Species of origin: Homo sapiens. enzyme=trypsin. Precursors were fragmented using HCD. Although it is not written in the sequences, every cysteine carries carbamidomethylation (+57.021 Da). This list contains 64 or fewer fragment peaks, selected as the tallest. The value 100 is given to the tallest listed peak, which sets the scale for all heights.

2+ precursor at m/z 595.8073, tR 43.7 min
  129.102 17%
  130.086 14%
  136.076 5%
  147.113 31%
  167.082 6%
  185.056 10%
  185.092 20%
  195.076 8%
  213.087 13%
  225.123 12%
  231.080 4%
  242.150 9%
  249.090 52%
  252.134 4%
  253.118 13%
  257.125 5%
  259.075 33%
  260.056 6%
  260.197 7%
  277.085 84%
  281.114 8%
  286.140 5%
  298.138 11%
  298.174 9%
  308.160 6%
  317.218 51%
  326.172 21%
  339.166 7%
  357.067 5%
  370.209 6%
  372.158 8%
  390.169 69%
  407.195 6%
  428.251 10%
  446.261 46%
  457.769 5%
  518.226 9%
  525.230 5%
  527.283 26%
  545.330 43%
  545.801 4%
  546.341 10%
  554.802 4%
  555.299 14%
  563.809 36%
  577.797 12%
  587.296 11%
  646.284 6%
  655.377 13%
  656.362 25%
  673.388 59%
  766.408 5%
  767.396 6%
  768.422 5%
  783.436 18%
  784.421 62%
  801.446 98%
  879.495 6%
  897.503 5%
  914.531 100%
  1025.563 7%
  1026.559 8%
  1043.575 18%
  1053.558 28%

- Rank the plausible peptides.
  M[+15.9949]ELQQVEGLK [0.99]

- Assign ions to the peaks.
  129.102: y1-H2O+
130.086: y1-NH3+
147.113: y1+
213.087: b2-CH4SO+
242.150: internal-LQ
249.090: a2+
257.125: internal-QQ
259.075: b2-H2O+
260.197: y2+
277.085: b2+
286.140: internal-VEG
317.218: y3+
326.172: b3-CH4SO+
370.209: internal-LQQ
372.158: b3-H2O+
390.169: b3+
428.251: y4-H2O+
446.261: y4+
457.769: y8++
518.226: b4+
545.330: y5+
563.809: prec-CH4SO++
587.296: prec-NH3++
646.284: b5+
655.377: y6-H2O+
656.362: y6-NH3+
673.388: y6+
783.436: y7-H2O+
784.421: y7-NH3+
801.446: y7+
897.503: y8-NH3+
914.531: y8+
1025.563: y9-H2O+
1026.559: y9-H2O+ isotope
1043.575: y9+

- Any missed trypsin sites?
  None present.

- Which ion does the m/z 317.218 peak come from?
  m/z 317.218: y3+, the last 3 residues (GLK), charge 1+.

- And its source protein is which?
  RUN and FYVE domain-containing protein 1 (RUFY1, Q96T51), residues 577 to 586.